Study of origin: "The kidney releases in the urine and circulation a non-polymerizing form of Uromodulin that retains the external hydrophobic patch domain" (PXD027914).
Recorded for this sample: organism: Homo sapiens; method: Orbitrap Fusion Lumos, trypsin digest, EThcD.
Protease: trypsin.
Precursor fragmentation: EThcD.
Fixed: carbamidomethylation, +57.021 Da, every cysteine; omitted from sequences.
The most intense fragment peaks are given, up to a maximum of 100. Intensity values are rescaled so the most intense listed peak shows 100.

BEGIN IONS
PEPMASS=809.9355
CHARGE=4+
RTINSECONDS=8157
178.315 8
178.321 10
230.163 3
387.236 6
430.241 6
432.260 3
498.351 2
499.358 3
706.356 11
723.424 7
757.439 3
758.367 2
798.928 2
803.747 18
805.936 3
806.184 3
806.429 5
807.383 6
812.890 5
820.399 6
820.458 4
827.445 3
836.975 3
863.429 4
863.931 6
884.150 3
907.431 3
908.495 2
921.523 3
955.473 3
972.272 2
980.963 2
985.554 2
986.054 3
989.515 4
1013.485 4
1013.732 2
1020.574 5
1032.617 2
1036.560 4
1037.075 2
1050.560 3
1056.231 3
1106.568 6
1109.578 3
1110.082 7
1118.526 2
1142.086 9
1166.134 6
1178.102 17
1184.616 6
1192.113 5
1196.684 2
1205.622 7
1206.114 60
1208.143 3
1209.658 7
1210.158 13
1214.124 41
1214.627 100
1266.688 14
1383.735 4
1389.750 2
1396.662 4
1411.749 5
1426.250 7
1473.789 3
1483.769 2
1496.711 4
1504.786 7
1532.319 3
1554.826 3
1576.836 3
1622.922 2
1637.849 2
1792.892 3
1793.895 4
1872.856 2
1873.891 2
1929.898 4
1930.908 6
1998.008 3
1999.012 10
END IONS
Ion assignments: 230.163: z2, 387.236: c4, 432.260: y3, 706.356: c7, 723.424: z13^2, 820.399: c8, 820.458: z7, 907.431: c9, 908.495: z8+1, 921.523: z17^2, 985.554: z18^2, 986.054: z18^2 isotope, 1020.574: z9, 1050.560: z29^3, 1109.578: c21^2, 1166.134: c22^2, 1192.113: b23-18^2, 1266.688: z23^2, 1411.749: c27^2, 1426.250: z26^2, 1504.786: c28^2, 1792.892: c17, 1793.895: c17 isotope
Shortlist: {"AALNSMTNSFITQLGEPKPTVLSLHPGWVK": 0.90}
PTMs: none